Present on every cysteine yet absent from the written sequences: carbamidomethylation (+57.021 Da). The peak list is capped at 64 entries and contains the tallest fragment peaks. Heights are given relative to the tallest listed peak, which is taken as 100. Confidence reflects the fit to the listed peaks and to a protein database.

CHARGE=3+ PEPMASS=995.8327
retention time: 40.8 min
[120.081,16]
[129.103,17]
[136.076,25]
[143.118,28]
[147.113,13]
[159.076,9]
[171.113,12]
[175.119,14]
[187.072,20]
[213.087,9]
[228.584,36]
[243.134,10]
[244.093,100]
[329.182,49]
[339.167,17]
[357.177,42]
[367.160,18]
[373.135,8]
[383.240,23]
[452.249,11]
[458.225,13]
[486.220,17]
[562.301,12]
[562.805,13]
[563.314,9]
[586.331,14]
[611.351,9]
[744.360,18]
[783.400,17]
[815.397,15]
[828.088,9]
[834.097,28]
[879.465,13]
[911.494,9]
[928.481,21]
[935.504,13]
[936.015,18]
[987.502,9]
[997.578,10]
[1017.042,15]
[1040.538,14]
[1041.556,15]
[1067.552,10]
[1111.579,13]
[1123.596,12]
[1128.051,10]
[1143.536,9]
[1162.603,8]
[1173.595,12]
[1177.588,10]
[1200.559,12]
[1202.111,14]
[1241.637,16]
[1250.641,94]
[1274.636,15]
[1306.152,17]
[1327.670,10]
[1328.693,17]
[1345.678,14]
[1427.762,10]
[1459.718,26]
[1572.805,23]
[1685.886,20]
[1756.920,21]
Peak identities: [(244.093, "b3"), (1250.641, "y23++"), (329.182, "a4"), (357.177, "b4"), (143.118, "int GI-CO"), (1459.718, "y13"), (136.076, "imm. Y"), (1572.805, "y14"), (383.240, "y3"), (1756.920, "y16"), (187.072, "b2"), (1685.886, "y15"), (367.160, "int PGPD"), (129.103, "y1-H2O"), (1306.152, "y24-H2O++"), (339.167, "b4-H2O"), (486.220, "b5"), (783.400, "y7"), (1241.637, "y23-H2O++"), (1017.042, "y18++"), (1274.636, "y11"), (1040.538, "y9"), (1202.111, "y22++"), (1345.678, "y12"), (147.113, "y1"), (1111.579, "y10"), (458.225, "a5"), (935.504, "y17++"), (1173.595, "y21++"), (171.113, "int GI"), (243.134, "int IE"), (1067.552, "y19++"), (1327.670, "y12-H2O"), (911.494, "y8"), (611.351, "y5"), (159.076, "a2"), (213.087, "int PD")]
Candidate peptides:
#1 DAGIEPGPDTYLALLNAYAEKGDIDHVK | 99%
Error: -0.2 ppm
Source protein: Leucine-rich PPR motif-containing protein, mitochondrial (LRPPRC, P42704)
Protein positions: 260-287

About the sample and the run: The sample material stems from Homo sapiens. The sample: material: stress granule immunoprecipitate; genotype: FUS wild type; treatment: anti-GFP pull-down (GFP-G3BP1); stress: sodium arsenite 0.5 mM. The protein sample was treated with trypsin for digestion. Mass spectrometer Orbitrap Exploris 480, fragmentation HCD.